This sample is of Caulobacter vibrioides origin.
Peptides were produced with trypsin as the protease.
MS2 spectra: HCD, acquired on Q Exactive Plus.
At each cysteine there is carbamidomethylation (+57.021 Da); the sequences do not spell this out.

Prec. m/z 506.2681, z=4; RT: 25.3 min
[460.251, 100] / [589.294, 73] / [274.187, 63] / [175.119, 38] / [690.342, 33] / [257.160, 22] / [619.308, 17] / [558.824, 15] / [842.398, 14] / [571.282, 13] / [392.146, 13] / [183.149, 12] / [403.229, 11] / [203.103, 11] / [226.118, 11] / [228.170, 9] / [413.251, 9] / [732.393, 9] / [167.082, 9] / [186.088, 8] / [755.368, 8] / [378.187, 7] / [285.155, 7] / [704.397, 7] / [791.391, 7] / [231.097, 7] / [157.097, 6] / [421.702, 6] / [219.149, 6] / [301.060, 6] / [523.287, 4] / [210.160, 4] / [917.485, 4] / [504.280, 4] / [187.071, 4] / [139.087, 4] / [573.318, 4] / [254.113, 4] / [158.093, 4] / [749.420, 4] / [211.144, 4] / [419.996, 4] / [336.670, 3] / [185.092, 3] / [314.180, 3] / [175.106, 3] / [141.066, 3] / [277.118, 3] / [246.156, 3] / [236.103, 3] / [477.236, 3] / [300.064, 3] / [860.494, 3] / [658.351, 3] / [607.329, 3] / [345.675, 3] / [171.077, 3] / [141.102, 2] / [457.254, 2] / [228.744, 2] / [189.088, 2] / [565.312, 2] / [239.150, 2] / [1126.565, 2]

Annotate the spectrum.
157.10 internal GV | 158.09 y1-17 | 171.08 internal ST-18 | 175.11 internal TT-28 | 175.12 y1 | 185.09 internal TT-18 | 186.09 internal GAG | 187.07 internal EG | 189.09 internal ST | 203.10 internal TT | 210.16 b2-18 | 211.14 b2-17 | 228.17 b2 | 231.10 internal TE | 257.16 y2-17 | 274.19 y2 | 277.12 internal FE | 285.16 internal GAGV | 314.18 internal KGAG | 336.67 y6-18^2+ | 345.68 y6^2+ | 392.15 internal FED | 403.23 y3 | 460.25 y4 | 504.28 b4 | 523.29 b10^2+ | 571.28 y5-18 | 589.29 y5 | 607.33 b12-18^2+ | 619.31 b5 | 658.35 b13-17^2+ | 690.34 y6 | 704.40 a6 | 732.39 b6 | 791.39 y7 | 860.49 b7

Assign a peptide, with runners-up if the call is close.
  KVFEDLKGAGVSTTEGEVR 99%

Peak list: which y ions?
y1, y2, y3, y4, y5, y6 and y7.

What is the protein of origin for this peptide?
DUF1476 domain-containing protein (CCNA_02575, A0A0H3CAW0), residues 69 to 87.

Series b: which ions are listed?
b2, b4, b5, b6, b7 and b10.

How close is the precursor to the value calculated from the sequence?
With a calculated m/z of 506.2680, the error comes to +0.2 ppm.